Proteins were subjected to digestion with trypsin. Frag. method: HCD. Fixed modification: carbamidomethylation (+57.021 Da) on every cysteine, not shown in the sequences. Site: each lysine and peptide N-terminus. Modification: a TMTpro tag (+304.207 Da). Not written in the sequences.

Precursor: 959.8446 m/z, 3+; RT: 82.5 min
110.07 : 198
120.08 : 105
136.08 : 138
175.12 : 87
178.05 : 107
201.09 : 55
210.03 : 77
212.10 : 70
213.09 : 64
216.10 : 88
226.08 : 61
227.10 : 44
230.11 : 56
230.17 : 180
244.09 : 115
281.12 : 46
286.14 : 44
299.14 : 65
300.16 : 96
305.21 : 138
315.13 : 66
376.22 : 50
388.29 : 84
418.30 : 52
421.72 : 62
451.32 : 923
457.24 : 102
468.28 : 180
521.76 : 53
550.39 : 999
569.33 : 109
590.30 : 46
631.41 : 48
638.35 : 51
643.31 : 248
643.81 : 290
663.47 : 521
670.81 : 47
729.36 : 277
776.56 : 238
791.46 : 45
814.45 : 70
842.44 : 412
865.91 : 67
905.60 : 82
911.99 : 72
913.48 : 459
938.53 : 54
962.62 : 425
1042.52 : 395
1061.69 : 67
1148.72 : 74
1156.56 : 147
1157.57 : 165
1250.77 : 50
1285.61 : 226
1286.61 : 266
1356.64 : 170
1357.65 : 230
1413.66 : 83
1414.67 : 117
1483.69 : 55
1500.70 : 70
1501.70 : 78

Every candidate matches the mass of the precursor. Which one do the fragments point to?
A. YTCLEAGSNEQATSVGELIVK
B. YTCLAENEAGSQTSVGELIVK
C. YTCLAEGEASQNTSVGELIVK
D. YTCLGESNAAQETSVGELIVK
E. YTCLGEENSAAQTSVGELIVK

B, peptide YTCLAENEAGSQTSVGELIVK. The number of matched b and y ions is 13 for A, 19 for B, 14 for C, 12 for D and 14 for E.

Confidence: 0.99
Fragment ions: 136.08 is immonium Y; 201.09 is internal-AE; 212.10 is internal-QT-H2O; 216.10 is internal-SQ; 226.08 is internal-EN-H2O; 230.11 is internal-QT; 244.09 is internal-EN; 286.14 is internal-VGE; 300.16 is internal-GEL; 305.21 is intact tag; 315.13 is internal-AEN; 451.32 is y1; 468.28 is b1; 550.39 is y2; 569.33 is b2; 663.47 is y3; 729.36 is b3; 776.56 is y4; 814.45 is a4; 842.44 is b4; 905.60 is y5; 913.48 is b5; 962.62 is y6; 1042.52 is b6; 1061.69 is y7; 1148.72 is y8; 1156.56 is b7; 1157.57 is b7 13C; 1285.61 is b8; 1286.61 is b8 13C; 1356.64 is b9; 1357.65 is b9 13C; 1413.66 is b10; 1414.67 is b10 13C; 1500.70 is b11; 1501.70 is b11 13C